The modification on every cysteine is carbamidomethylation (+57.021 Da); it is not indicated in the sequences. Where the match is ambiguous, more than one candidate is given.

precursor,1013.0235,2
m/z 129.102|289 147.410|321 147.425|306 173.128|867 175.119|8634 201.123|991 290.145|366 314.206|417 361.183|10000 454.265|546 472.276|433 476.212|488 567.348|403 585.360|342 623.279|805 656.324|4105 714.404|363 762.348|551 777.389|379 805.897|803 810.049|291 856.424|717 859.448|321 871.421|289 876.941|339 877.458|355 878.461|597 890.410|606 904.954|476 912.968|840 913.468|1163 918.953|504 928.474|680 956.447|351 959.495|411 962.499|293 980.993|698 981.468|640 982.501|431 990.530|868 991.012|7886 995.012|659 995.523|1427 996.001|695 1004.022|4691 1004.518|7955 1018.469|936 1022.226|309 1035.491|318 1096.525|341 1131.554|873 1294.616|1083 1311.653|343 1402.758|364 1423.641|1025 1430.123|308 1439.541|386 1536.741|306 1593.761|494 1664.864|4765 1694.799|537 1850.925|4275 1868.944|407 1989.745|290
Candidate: TVLTGIEYLQQRFDADR
Assignment confidence: secure, 99%
Modifications: none
Molecular formula: C89H141N25O29
Theoretical neutral mass: 2024.0327 Da
Precursor error: -0.1 ppm
Explained intensity: 74%
Backbone bonds with an ion: 14 of 16
Stretches of unproven order: Q10-R12
Fragment matches:
m/z 129.102|289[unknown] 147.410|321[unknown] 147.425|306[unknown] 173.128|867[a2] 175.119|8634[y1] 201.123|991[b2] 290.145|366[y2] 314.206|417[b3] 361.183|10000[y3] 454.265|546[b5-18] 472.276|433[b5] 476.212|488[y4] 567.348|403[b6-18] 585.360|342[b6] 623.279|805[y5] 656.324|4105[y10^2] 714.404|363[b7] 762.348|551[y6-17] 777.389|379[y12^2] 805.897|803[y13^2] 810.049|291[unknown] 856.424|717[y14^2] 859.448|321[b8-18] 871.421|289[unknown] 876.941|339[unknown] 877.458|355[b8] 878.461|597[unknown] 890.410|606[y7-17] 904.954|476[unknown] 912.968|840[y15^2] 913.468|1163[y15^2 isotope] 918.953|504[unknown] 928.474|680[unknown] 956.447|351[unknown] 959.495|411[unknown] 962.499|293[y16^2] 980.993|698[unknown] 981.468|640[unknown] 982.501|431[unknown] 990.530|868[unknown] 991.012|7886[unknown] 995.012|659[unknown] 995.523|1427[unknown] 996.001|695[unknown] 1004.022|4691[precursor-18^2] 1004.518|7955[precursor-17^2] 1018.469|936[y8-17] 1022.226|309[unknown] 1035.491|318[y8] 1096.525|341[unknown] 1131.554|873[y9-17] 1294.616|1083[y10-17] 1311.653|343[y10] 1402.758|364[b12] 1423.641|1025[unknown] 1430.123|308[unknown] 1439.541|386[unknown] 1536.741|306[y12-17] 1593.761|494[y13-17] 1664.864|4765[b14] 1694.799|537[y14-17] 1850.925|4275[b16] 1868.944|407[unknown] 1989.745|290[unknown]

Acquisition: Experimental condition: run type: standard. Fragmented using HCD. These are synthetic peptides, not a digest.